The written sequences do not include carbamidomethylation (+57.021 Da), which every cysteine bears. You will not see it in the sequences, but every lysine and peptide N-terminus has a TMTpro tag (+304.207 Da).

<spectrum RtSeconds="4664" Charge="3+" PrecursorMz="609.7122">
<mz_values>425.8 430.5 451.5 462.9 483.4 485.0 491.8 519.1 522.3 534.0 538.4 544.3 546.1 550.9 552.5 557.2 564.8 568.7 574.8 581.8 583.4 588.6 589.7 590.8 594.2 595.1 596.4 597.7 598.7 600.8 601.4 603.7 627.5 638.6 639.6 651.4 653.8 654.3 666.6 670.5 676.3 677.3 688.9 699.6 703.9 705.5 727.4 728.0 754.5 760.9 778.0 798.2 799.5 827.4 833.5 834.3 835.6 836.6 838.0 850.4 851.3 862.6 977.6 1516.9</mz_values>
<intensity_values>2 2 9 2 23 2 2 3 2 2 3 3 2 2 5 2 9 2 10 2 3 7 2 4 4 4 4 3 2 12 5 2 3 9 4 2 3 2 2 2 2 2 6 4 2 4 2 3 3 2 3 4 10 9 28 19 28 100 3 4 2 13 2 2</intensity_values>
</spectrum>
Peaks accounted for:
y1 +K	451.5
y2 +T	552.5
y3 +F	699.6
y4 +Y	862.6
y5 +D	977.6
y6++ +K	705.5
b3++ +LKD	483.4
b4++ +Y	564.8
b5++ +F	638.6
b2-NH3	833.5
First choice: LKDYFTK (near certain)
Modifications: only the fixed ones
Molecular formula: C68[13C]21H142N12[15N]6O21
Theoretical neutral mass: 1826.1124 Da
Precursor mass error: +1.3 ppm
Explained intensity: 25%
Cleavages seen: 6 of 6
From protein: Heterogeneous nuclear ribonucleoprotein A/B (Hnrnpab, Q99020)
Residues: 91-97
Species: Mus musculus
Observed mass: 1826.115 Da
Cleavage: one end was not made by the enzyme
Residues whose order the peaks leave open: none

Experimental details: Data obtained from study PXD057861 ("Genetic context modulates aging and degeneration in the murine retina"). Organism: Mus musculus. The sample: material: retina; mixed conditions: nine mouse strains at 4, 12 and 18 months, both sexes, plus pooled carrier channel. Protein cleavage by trypsin. The instrument was Orbitrap Eclipse, and the fragmentation method was CID. The fragment scans are low resolution (about ±0.5 m/z).